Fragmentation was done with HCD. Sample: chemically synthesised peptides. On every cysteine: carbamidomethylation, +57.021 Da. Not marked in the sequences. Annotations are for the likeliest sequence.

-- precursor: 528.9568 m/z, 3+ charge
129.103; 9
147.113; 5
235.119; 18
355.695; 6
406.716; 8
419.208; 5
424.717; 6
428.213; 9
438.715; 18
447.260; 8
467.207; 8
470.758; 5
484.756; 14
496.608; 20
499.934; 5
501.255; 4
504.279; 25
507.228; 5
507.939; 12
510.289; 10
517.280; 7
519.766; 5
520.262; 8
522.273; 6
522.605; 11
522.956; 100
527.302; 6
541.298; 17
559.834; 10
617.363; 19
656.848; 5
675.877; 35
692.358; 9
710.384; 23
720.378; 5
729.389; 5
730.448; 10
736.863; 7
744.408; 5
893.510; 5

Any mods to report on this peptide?
No, nothing to report.

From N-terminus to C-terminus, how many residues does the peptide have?
Its length is 14 residues.

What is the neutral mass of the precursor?
M = (m/z − 1.00728) × 3 = 1583.849 Da.

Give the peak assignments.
{"y1": 147.113, "y4": 447.260, "y5": 504.279, "y6": 617.363, "y7": 730.448, "y8": 893.510, "y10^2": 559.834, "y12^2": 675.877, "y13^2": 744.408, "y13^3": 496.608, "b2": 235.119, "b4": 467.207, "b6": 692.358, "b7^2": 428.213, "b8^2": 484.756, "b9^2": 541.298, "y1-H2O": 129.103, "b7-H2O^2": 419.208, "precursor-H2O^3": 522.956, "MPKY internal": 520.262}

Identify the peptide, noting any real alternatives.
PHTMPKYLLGSVNK
Est. probability: 99%